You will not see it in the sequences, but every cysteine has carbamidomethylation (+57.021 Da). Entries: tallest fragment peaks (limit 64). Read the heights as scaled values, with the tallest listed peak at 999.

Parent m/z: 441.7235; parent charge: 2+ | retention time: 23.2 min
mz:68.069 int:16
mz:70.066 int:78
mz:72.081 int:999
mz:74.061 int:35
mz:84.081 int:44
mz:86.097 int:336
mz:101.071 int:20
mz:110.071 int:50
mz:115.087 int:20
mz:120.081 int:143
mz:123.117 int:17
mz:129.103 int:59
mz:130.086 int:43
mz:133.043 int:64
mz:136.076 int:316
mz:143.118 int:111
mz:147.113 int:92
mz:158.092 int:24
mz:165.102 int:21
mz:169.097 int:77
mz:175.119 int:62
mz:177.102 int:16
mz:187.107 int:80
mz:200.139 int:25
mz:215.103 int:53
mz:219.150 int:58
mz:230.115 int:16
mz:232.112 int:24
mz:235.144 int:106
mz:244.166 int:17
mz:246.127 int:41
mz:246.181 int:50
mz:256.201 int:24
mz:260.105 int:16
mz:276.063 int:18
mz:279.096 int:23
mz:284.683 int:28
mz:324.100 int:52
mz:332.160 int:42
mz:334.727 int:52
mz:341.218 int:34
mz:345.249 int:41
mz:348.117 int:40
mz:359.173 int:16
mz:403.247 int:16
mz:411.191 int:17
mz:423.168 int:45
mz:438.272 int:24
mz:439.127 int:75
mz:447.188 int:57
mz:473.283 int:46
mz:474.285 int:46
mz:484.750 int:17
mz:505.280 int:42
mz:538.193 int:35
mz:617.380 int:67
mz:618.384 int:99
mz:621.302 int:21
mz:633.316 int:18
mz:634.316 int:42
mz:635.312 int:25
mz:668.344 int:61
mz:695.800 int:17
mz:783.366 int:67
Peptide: VDYCVVK
ID confidence: 95%
Alternative assignments: none close
Mods: only the fixed ones
Molecular formula: C39H63N9O12S
Calculated monoisotopic mass: 881.4317 Da
Mass error: +0.9 ppm
Share of listed intensity explained: 53%
Bonds covered: 6 of 6
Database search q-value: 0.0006
Residues whose order the peaks leave open: none
Annotation:
72.081	imm V
84.081	imm K-NH3
129.103	y1-H2O
130.086	y1-NH3
133.043	imm C(cam)
136.076	imm Y
147.113	y1
187.107	a2
215.103	b2
232.112	internal CV-CO
246.181	y2
260.105	internal CV
279.096	internal DY
324.100	internal YC
345.249	y3
359.173	internal CVV
423.168	internal YCV
439.127	internal DYC
505.280	y4
538.193	b4
668.344	y5
783.366	y6

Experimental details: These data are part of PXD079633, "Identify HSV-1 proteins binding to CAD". The sample under study is from Homo sapiens. Recorded for this sample: strain: HEK293T; material: cell lysate; genotype: overexpression of Flag-tagged CAD; treatment: HSV-1 infection. Protease for the digest: trypsin. MS2 spectra: HCD, acquired on Q Exactive.